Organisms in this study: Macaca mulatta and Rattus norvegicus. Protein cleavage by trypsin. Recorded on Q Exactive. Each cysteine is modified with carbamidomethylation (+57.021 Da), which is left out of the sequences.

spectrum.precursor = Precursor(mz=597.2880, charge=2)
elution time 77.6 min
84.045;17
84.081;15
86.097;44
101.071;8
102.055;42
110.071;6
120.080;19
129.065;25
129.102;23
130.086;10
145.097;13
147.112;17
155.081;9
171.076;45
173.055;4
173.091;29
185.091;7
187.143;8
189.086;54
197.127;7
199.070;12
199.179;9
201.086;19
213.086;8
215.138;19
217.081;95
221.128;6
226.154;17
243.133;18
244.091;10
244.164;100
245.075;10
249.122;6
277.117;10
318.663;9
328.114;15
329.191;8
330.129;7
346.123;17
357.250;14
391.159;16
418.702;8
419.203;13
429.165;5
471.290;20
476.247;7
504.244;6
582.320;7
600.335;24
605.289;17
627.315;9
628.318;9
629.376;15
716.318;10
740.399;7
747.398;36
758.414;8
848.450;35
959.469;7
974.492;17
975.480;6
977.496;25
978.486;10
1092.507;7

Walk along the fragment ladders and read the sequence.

Precursor m/z 597.2880, charge 2+, neutral mass 1192.561 Da.

y ions, from the C-terminus, starting at water plus a proton (19.018):
y1 147.112: +128.094 = K
y2 244.164: +97.052 = P
y3 357.250: +113.086 = L/I
y4 471.290: +114.040 = N
y5 600.335: +129.045 = E
y6 747.398: +147.063 = F
y7 848.450: +101.052 = T
y8 977.496: +129.046 = E
y9 1092.507: +115.011 = D
MH+ exceeds the last y ion by 101.06, corresponding to T

Take a proton (1.007) as the start and read the b series from the N-terminus:
b2 217.081: +216.074 = a gap that could be D + T, or E + S
b3 346.123: +129.042 = E

The spectrum matches TDETFENLPK, whose calculated mass is 1192.561 Da. The steps do not tell L from I, so the letters chosen there are not shown by the ladders.

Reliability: 99%
Peak annotations: 244.164: y2, 217.081: b2, 189.086: a2, 86.097: L/I immonium, 102.055: E immonium, 747.398: y6, 848.450: y7, 977.496: y8, 600.335: y5, 129.102: y1-H2O, 471.290: y4, 120.080: F immonium, 346.123: b3, 84.045: E-H2O immonium, 226.154: y2-H2O, 147.112: y1, 391.159: FEN internal, 328.114: b3-H2O, 84.081: K-NH3 immonium, 357.250: y3, 199.070: b2-H2O, 245.075: DE internal, 277.117: FE internal, 130.086: y1-NH3, 244.091: EN internal, 959.469: y8-H2O, 1092.507: y9, 582.320: y5-H2O, 249.122: TF internal, 504.244: FENL internal, 221.128: TF-CO internal, 429.165: b4-H2O